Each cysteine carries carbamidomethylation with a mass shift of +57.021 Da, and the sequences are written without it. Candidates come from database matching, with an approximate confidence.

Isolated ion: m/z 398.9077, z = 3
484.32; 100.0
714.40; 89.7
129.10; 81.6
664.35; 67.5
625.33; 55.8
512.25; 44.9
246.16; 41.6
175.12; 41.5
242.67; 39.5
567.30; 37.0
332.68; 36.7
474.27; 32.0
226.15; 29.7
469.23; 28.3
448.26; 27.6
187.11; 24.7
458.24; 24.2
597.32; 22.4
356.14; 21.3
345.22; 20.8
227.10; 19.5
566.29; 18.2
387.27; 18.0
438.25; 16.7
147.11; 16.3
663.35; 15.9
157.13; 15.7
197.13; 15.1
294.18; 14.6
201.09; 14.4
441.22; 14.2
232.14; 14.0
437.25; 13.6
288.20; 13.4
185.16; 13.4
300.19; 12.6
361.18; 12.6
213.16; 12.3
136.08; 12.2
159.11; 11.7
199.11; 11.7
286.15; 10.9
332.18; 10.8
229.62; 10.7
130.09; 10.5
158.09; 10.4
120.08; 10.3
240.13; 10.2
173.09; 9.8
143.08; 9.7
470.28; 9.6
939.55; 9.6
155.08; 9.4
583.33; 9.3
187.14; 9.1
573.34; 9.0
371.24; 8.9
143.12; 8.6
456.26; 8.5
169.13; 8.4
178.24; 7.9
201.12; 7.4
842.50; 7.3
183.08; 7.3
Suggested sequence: AAIPKPEELVK, 90%
Modified residues: none; Calculated monoisotopic mass: 1193.7020 Da; Explained intensity: 17%; Backbone bonds with an ion: 5 of 10; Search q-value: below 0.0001; Source protein: Putative sulfite reductase-associated electron transfer protein DsrK (Moth_1606, Q2RI27); Residues: 2-12
Matched peaks:
484.32; 100.0 ?
714.40; 89.7 y6
129.10; 81.6 y1-H2O
664.35; 67.5 ?
625.33; 55.8 ?
512.25; 44.9 ?
246.16; 41.6 ?
175.12; 41.5 ?
242.67; 39.5 ?
567.30; 37.0 ?
332.68; 36.7 ?
474.27; 32.0 ?
226.15; 29.7 ?
469.23; 28.3 ?
448.26; 27.6 ?
187.11; 24.7 ?
458.24; 24.2 ?
597.32; 22.4 ?
356.14; 21.3 ?
345.22; 20.8 ?
227.10; 19.5 ?
566.29; 18.2 ?
387.27; 18.0 ?
438.25; 16.7 ?
147.11; 16.3 y1
663.35; 15.9 ?
157.13; 15.7 ?
197.13; 15.1 ?
294.18; 14.6 ?
201.09; 14.4 ?
441.22; 14.2 ?
232.14; 14.0 ?
437.25; 13.6 ?
288.20; 13.4 ?
185.16; 13.4 ?
300.19; 12.6 ?
361.18; 12.6 ?
213.16; 12.3 ?
136.08; 12.2 ?
159.11; 11.7 ?
199.11; 11.7 ?
286.15; 10.9 ?
332.18; 10.8 ?
229.62; 10.7 ?
130.09; 10.5 y1-NH3
158.09; 10.4 ?
120.08; 10.3 ?
240.13; 10.2 ?
173.09; 9.8 ?
143.08; 9.7 b2
470.28; 9.6 y8++
939.55; 9.6 y8
155.08; 9.4 ?
583.33; 9.3 ?
187.14; 9.1 ?
573.34; 9.0 ?
371.24; 8.9 ?
143.12; 8.6 ?
456.26; 8.5 ?
169.13; 8.4 ?
178.24; 7.9 ?
201.12; 7.4 ?
842.50; 7.3 y7
183.08; 7.3 ?

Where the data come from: Organism(s): Moorella thermoacetica ATCC 39073. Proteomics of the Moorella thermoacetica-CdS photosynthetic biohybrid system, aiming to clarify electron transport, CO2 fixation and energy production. Sample conditions: strain: ATCC 39073. Protease: trypsin. The spectra come from Orbitrap Fusion Lumos, and fragmentation was by HCD.